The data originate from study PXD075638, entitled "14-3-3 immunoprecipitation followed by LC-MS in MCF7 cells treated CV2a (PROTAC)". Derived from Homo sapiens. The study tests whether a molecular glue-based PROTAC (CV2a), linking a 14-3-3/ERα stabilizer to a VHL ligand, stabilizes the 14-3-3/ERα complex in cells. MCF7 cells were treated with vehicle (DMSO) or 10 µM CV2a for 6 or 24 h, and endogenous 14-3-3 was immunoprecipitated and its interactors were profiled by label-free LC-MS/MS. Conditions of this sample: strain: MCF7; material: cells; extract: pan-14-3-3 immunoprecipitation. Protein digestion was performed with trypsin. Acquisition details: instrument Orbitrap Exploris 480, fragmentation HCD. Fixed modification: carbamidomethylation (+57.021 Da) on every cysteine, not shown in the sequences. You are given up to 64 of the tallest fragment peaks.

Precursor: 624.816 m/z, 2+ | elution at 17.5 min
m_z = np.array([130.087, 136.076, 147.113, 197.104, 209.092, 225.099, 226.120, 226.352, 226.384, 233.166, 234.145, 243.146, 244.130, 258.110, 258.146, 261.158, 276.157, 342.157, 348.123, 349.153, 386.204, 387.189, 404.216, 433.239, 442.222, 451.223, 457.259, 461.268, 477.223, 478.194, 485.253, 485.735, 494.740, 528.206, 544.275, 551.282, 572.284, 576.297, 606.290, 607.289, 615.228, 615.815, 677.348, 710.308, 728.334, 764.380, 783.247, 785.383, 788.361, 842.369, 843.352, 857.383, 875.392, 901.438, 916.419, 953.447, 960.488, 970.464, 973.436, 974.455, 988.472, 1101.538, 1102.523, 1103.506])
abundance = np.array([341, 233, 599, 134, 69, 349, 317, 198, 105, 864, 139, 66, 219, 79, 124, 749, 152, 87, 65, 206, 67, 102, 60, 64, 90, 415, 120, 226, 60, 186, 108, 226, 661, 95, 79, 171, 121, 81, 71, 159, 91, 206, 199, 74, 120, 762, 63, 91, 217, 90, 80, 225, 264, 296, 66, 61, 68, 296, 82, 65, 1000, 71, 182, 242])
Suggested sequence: FLSHSTDSLNK 99%
Mods: none; Chemical formula: C54H85N15O19; Theoretical neutral mass: 1247.6146 Da
What each peak is: 130.09 [y1-NH3] | 147.11 [y1] | 197.10 [internal SH-CO] | 225.10 [internal SH] | 233.17 [a2] | 243.15 [b2-H2O] | 244.13 [y2-NH3] | 261.16 [b2] | 442.22 [y8-H2O++] | 451.22 [y8++] | 457.26 [a4] | 461.27 [y4] | 485.25 [b4] | 485.74 [b9-H2O++] | 494.74 [b9++] | 551.28 [y10++] | 572.28 [b5] | 576.30 [y5] | 615.82 [precursor-H2O++] | 677.35 [y6] | 764.38 [y7] | 788.36 [b7] | 857.38 [b8-H2O] | 875.39 [b8] | 901.44 [y8] | 970.46 [b9-H2O] | 988.47 [b9] | 1102.52 [b10]